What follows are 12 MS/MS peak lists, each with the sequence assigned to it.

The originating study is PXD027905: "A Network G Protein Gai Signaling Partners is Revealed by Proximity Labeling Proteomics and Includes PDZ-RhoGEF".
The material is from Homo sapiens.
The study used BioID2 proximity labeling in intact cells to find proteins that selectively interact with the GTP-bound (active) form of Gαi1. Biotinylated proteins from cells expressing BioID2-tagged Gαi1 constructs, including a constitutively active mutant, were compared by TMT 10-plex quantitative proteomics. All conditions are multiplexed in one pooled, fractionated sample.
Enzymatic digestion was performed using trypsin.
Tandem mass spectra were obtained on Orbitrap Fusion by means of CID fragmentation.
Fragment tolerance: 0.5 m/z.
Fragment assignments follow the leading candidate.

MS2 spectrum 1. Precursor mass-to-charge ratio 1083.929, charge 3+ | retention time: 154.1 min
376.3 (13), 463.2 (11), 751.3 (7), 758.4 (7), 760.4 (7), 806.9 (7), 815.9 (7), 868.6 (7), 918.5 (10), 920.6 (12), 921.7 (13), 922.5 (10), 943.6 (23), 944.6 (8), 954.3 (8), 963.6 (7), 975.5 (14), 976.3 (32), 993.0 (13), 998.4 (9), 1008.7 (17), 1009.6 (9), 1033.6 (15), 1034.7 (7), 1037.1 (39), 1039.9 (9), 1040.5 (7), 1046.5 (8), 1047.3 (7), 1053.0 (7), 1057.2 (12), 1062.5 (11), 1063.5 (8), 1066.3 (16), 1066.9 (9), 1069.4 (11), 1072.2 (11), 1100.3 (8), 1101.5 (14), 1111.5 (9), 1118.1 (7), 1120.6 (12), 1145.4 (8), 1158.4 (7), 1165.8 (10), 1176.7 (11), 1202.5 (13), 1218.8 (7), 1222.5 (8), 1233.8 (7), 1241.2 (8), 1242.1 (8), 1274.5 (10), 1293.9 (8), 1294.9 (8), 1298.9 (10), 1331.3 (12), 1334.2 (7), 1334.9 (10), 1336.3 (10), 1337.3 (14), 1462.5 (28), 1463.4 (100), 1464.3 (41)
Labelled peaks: 376.3 (y1), 463.2 (y2), 920.6 (y6), 1033.6 (y7), 1233.8 (y9), 1145.4 (y19++), 1202.5 (b9), 815.9 (b13++), 1165.8 (b20++), 806.9 (b13-H2O++), 1100.3 (b19-H2O++), 943.6 (b16-H2O++ or b7-NH3), 1034.7 (y7 M+1)
Candidate sequences:
#1 (+229.16)-QTVVSDTELSIVESSVISLLQEAESK(+229.16) (prob. 90%)
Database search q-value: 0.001; Order taken from the database: Q1-T7, E8-L9, S10-E13, S14-I17, S18-L19, Q21-E24

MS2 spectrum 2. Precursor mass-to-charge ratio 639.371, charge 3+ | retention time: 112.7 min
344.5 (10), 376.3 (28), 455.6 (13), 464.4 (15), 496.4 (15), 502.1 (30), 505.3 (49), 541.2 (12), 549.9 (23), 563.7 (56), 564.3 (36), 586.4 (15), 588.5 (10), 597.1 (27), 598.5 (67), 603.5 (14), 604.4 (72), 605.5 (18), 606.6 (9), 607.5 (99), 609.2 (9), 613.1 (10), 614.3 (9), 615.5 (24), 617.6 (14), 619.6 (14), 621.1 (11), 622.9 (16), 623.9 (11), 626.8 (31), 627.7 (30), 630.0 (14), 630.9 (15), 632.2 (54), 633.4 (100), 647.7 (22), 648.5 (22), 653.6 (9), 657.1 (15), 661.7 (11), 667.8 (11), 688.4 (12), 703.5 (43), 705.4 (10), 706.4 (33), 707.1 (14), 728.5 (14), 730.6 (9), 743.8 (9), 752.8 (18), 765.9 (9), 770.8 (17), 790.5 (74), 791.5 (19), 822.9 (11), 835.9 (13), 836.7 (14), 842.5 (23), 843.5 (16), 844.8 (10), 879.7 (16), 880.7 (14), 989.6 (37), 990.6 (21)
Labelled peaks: 376.3 (y1), 505.3 (y2), 604.4 (y3), 703.5 (y4), 790.5 (y5), 464.4 (y6++), 730.6 (y11++), 615.5 (b4), 728.5 (b5), 842.5 (b6), 989.6 (b7), 563.7 (b8++), 607.5 (b9++), 657.1 (b10++), 706.4 (b11++), 598.5 (b9-H2O++), 633.4 (parent-H2O+++), 605.5 (y3 M+1), 791.5 (y5 M+1), 990.6 (b7 M+1)
Candidate sequences:
#1 (+229.16)-NISAINFHSVVEK(+229.16) (prob. 99%)
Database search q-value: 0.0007; Order taken from the database: N1-I2, S3-A4

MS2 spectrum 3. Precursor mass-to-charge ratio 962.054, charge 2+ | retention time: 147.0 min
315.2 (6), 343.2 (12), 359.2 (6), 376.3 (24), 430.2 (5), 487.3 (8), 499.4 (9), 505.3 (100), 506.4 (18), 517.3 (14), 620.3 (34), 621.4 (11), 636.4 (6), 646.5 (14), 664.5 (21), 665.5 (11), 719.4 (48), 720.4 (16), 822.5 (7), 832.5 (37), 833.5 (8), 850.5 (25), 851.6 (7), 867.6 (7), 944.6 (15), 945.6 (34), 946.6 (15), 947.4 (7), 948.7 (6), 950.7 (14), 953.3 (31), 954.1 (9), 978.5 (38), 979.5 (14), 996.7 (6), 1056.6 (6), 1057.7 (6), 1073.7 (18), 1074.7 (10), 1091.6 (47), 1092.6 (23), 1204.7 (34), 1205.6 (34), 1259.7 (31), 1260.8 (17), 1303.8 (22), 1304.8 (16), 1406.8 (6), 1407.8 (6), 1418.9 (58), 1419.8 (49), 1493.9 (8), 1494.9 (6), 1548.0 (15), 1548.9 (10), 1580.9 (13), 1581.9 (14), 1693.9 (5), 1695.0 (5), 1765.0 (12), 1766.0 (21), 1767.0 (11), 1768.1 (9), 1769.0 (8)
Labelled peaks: 376.3 (y1), 505.3 (y2), 620.3 (y3), 719.4 (y4), 832.5 (y5), 945.6 (y6), 1073.7 (y7), 1259.7 (y8), 1406.8 (y9), 1493.9 (y10), 1580.9 (y11), 343.2 (b1), 430.2 (b2), 517.3 (b3), 664.5 (b4), 850.5 (b5), 978.5 (b6), 1091.6 (b7), 1204.7 (b8), 1303.8 (b9), 1418.9 (b10), 359.2 (y1-NH3), 487.3 (y2-H2O), 1056.6 (y7-NH3), 499.4 (b3-H2O), 646.5 (b4-H2O), 315.2 (a1), 636.4 (a4), 822.5 (a5), 953.3 (parent-H2O++), 506.4 (y2 M+1), 621.4 (y3 M+1), 665.5 (b4 M+1), 720.4 (y4 M+1), 851.6 (b5 M+1), 946.6 (y6 M+1), 979.5 (b6 M+1), 1092.6 (b7 M+1), 1260.8 (y8 M+1), 1304.8 (b9 M+1), 1419.8 (b10 M+1), 1494.9 (y10 M+1), 1581.9 (y11 M+1)
Candidate sequences:
#1 (+229.16)-LSSFWQLIVDEK(+229.16) (prob. 99%)
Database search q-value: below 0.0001; Order taken from the database: none

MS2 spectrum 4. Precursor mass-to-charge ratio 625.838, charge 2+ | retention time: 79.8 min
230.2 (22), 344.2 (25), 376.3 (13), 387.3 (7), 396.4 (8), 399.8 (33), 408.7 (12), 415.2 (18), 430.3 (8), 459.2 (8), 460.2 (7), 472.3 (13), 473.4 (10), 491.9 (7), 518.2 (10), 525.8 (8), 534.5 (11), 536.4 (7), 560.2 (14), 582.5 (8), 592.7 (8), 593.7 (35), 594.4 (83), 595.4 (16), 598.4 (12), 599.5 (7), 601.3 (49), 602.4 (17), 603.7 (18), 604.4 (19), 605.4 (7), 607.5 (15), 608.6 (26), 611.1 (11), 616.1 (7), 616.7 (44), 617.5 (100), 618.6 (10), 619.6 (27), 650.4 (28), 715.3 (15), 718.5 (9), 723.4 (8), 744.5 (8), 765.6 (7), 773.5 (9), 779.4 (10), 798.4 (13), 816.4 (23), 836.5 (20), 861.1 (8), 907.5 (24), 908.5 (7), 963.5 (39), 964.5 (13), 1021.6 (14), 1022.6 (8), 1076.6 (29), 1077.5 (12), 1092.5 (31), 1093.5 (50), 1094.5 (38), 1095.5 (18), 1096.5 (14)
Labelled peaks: 536.4 (y4), 650.4 (y5), 779.4 (y6), 836.5 (y7), 907.5 (y8), 344.2 (b1), 415.2 (b2), 472.3 (b3), 601.3 (b4), 715.3 (b5), 816.4 (b6), 963.5 (b7), 1076.6 (b8), 798.4 (b6-H2O), 387.3 (a2), 616.7 (parent-H2O++), 602.4 (b4 M+1), 908.5 (y8 M+1), 964.5 (b7 M+1), 1077.5 (b8 M+1)
Candidate sequences:
#1 (+229.16)-NAGENTFLR (prob. 99%)
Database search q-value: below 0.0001; Order taken from the database: none

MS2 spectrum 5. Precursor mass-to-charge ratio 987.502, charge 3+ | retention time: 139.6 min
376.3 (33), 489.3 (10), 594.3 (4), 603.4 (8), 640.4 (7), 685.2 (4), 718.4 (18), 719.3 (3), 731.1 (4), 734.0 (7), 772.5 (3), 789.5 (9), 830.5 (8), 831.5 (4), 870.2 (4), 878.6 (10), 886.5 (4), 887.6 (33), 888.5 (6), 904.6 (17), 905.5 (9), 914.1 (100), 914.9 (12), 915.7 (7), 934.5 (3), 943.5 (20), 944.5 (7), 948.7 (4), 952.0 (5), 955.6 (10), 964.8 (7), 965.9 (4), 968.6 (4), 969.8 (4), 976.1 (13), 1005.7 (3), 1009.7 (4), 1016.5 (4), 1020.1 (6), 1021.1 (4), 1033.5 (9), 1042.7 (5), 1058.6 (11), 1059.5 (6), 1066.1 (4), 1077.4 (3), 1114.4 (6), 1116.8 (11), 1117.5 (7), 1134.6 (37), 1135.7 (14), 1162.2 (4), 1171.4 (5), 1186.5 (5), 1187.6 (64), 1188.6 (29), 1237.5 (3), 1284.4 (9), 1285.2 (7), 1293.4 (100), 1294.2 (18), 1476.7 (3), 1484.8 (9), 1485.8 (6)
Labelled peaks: 376.3 (y1), 489.3 (y2), 603.4 (y3), 718.4 (y4), 789.5 (y5), 904.6 (y6), 1033.5 (y7), 1134.6 (y8), 1476.7 (y11), 887.6 (y14++), 952.0 (y15++), 1009.7 (y16++), 1066.1 (y17++), 830.5 (b5), 943.5 (b6), 1058.6 (b7), 1187.6 (b8), 1484.8 (b11), 914.1 (b14++), 1293.4 (b21++), 772.5 (y5-NH3), 886.5 (y6-H2O), 1016.5 (y7-NH3), 1117.5 (y8-NH3), 878.6 (y14-H2O++), 734.0 (b11-H2O++), 955.6 (b15-H2O++), 1020.1 (b16-H2O++), 719.3 (y4 M+1), 831.5 (b5 M+1), 905.5 (y6 M+1), 944.5 (b6 M+1), 1059.5 (b7 M+1), 1135.7 (y8 M+1), 1188.6 (b8 M+1), 1485.8 (b11 M+1)
Candidate sequences:
#1 (+229.16)-LNNC(+57.02)VIDEPSIDNITEDADNLK(+229.16) (prob. 99%)
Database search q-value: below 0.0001; Order taken from the database: L1-V5, P9-I11, D12-I14

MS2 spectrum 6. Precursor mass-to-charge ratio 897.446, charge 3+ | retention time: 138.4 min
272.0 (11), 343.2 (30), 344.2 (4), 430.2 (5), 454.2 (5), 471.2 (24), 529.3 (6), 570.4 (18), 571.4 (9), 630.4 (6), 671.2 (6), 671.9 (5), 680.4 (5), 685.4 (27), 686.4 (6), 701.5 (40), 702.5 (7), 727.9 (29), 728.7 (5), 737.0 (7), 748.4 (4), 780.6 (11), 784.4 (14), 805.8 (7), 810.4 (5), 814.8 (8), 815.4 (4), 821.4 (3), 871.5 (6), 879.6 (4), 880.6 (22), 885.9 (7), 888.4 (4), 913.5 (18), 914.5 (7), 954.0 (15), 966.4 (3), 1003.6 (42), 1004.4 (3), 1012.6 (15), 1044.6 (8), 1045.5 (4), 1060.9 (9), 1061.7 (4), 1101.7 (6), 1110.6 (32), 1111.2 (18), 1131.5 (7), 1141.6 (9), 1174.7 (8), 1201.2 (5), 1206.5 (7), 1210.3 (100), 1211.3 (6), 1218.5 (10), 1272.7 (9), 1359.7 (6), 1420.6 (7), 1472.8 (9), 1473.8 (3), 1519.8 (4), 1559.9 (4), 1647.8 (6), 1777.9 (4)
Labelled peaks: 272.0 (y2), 343.2 (y3), 471.2 (y4), 570.4 (y5), 685.4 (y6), 784.4 (y7), 1044.6 (y9), 1218.5 (y11), 430.2 (b2), 529.3 (b3), 630.4 (b4), 701.5 (b5), 1012.6 (b8), 1141.6 (b9), 1272.7 (b10), 1359.7 (b11), 680.4 (b11++), 1472.8 (b12), 737.0 (b12++), 1559.9 (b13), 954.0 (b16++), 1003.6 (b17++), 1060.9 (b18++), 1110.6 (b19++), 1174.7 (b20++), 1210.3 (b21++), 454.2 (y4-NH3), 727.9 (b12-H2O++), 1101.7 (b19-H2O++), 1201.2 (b21-H2O++), 780.6 (b13++ or b6-H2O), 880.6 (b15-H2O++ or y16-H2O++), 913.5 (y8 or b7), 686.4 (y6 M+1), 702.5 (b5 M+1), 1045.5 (y9 M+1), 1473.8 (b12 M+1)
Candidate sequences:
#1 (+229.16)-AEVTAPDVEMSLSSMEVDVQAPR (prob. 99%)
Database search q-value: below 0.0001; Order taken from the database: A1-E2, P6-V8, M15-E16, P22-R23

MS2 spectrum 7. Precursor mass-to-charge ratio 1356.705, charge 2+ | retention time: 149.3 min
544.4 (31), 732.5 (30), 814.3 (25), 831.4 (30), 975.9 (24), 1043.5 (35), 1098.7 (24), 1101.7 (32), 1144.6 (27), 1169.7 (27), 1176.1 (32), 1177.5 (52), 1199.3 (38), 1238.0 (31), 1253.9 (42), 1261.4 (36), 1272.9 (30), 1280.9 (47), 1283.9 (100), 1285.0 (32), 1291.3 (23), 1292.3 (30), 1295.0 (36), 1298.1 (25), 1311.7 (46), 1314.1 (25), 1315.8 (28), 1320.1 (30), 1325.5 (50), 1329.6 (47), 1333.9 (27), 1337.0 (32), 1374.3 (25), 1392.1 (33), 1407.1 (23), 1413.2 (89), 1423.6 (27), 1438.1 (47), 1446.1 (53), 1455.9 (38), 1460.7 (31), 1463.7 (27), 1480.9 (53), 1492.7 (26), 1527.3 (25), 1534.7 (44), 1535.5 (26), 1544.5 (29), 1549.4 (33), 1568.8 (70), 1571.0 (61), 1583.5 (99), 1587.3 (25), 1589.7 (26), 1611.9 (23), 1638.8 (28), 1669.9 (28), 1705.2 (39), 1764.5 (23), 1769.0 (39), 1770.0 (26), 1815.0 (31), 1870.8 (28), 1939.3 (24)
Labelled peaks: 544.4 (y5), 1101.7 (y10), 1568.8 (y14), 1669.9 (y15), 1769.0 (y16), 732.5 (b5), 831.4 (b6), 1043.5 (b8), 1144.6 (b9), 1611.9 (b13), 1770.0 (y16 M+1)
Candidate sequences:
#1 (+229.16)-EC(+57.02)GVGVIVTPEQIEEAVEAAINR (prob. 90%)
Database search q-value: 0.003; Order taken from the database: E1-G5, P10-I13, E14-E18, A19-R23

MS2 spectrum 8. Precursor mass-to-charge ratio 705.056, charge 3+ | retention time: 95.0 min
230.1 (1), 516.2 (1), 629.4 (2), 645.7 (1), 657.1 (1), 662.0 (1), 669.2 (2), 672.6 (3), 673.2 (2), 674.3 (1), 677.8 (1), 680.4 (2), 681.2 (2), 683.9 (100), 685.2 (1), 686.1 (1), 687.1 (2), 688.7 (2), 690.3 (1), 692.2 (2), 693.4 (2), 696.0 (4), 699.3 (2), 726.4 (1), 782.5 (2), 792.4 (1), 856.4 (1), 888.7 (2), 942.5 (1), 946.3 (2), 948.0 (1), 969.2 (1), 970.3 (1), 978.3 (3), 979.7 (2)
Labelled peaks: 699.3 (parent-H2O+++)
Candidate sequences:
#1 (+229.16)-FFQGM(+15.99)PEK(+229.16)PTTTVR (prob. 90%)
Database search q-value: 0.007; Order taken from the database: F1-R14

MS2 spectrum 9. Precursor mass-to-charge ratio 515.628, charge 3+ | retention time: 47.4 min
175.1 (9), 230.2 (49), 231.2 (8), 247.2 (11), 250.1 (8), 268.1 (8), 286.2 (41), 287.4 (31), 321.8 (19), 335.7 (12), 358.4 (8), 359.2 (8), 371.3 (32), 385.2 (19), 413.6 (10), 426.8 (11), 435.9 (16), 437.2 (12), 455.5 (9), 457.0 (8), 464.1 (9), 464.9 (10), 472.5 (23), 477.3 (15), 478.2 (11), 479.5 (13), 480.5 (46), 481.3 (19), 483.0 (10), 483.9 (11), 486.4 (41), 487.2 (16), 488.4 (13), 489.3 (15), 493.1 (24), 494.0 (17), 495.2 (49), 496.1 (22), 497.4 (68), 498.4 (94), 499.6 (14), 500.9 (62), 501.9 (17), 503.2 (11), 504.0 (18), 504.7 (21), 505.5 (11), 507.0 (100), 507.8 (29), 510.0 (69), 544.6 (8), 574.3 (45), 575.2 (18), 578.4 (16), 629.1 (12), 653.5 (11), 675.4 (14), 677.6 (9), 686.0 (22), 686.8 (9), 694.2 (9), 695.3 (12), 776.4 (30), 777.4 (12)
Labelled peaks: 175.1 (y1), 477.3 (y4), 574.3 (y5), 675.4 (y6), 776.4 (y7), 544.6 (y10++), 286.2 (b3++), 335.7 (b4++), 385.2 (b5++), 435.9 (b6++), 486.4 (b7++), 578.4 (b9++), 629.1 (b10++), 686.0 (b11++), 358.4 (a1), 510.0 (parent-H2O+++), 575.2 (y5 M+1), 777.4 (y7 M+1)
Candidate sequences:
#1 (+229.16)-RANVVTTPSTNR (prob. 99%)
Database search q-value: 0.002; Order taken from the database: R1-A2

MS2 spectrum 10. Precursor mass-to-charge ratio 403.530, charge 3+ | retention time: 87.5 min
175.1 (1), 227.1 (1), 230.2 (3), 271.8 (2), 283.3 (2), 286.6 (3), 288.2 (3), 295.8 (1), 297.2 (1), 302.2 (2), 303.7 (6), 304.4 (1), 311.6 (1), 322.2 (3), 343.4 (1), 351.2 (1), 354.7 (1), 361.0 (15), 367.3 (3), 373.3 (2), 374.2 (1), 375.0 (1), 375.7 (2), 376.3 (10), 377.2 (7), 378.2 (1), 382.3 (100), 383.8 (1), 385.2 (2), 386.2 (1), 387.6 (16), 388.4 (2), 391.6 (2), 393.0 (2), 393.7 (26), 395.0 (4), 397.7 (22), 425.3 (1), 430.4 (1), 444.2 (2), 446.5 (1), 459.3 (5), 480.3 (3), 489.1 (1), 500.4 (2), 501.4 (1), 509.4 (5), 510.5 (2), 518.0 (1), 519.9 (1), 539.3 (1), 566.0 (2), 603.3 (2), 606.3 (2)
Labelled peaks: 322.2 (y2), 459.3 (y3), 230.2 (y3++), 303.7 (y4++), 603.3 (b3), 397.7 (parent-H2O+++)
Candidate sequences:
#1 (+229.16)-M(+15.99)PEM(+15.99)HFR (prob. 90%)
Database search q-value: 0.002; Order taken from the database: M1-E3, F6-R7

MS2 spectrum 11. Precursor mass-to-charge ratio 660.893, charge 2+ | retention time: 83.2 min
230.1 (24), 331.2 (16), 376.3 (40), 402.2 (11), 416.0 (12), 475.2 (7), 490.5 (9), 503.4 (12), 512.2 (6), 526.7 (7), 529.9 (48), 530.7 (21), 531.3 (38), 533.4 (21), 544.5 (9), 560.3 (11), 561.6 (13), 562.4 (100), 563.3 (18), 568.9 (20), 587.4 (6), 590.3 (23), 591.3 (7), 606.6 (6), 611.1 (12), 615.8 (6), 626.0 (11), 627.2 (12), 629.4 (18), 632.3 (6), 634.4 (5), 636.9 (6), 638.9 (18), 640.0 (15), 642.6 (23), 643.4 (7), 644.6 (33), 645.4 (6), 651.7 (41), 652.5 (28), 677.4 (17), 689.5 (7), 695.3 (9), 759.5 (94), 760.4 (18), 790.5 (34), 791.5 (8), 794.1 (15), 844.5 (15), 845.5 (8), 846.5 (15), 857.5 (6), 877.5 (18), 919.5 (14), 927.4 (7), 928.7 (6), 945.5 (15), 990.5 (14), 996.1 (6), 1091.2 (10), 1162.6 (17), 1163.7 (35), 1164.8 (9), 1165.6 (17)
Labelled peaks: 376.3 (y1), 475.2 (y2), 562.4 (y3), 677.4 (y4), 790.5 (y5), 919.5 (y6), 990.5 (y7), 331.2 (b1), 402.2 (b2), 531.3 (b3), 759.5 (b5), 846.5 (b6), 945.5 (b7), 544.5 (y3-H2O), 927.4 (b7-H2O), 503.4 (a3), 651.7 (parent-H2O++), 563.3 (y3 M+1), 760.4 (b5 M+1), 791.5 (y5 M+1)
Candidate sequences:
#1 (+229.16)-TAEIDSVK(+229.16) (prob. 99%)
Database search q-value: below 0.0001; Order taken from the database: none

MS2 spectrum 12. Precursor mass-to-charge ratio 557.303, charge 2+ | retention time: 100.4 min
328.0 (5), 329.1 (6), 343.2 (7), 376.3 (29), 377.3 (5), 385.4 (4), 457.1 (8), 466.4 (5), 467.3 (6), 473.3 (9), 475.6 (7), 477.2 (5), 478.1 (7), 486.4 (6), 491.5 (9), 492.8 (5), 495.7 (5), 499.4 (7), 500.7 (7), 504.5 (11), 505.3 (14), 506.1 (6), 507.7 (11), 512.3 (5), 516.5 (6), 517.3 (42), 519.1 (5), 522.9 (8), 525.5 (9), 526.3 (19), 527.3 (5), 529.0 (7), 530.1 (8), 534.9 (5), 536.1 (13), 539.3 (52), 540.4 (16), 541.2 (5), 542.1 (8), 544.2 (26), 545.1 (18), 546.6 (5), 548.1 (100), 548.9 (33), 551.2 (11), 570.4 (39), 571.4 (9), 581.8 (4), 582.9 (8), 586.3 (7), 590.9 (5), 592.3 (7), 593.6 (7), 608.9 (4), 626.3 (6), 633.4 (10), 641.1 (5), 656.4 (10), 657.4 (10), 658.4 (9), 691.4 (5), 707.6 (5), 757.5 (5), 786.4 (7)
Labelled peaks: 376.3 (y1), 473.3 (y2), 570.4 (y3), 657.4 (y4), 457.1 (b4), 544.2 (b5), 526.3 (b5-H2O), 548.1 (parent-H2O++), 377.3 (y1 M+1), 527.3 (b5-H2O M+1), 571.4 (y3 M+1)
Candidate sequences:
#1 (+42.01)-ADLDSPPK(+229.16) (prob. 95%)
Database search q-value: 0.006; Order taken from the database: A1-D4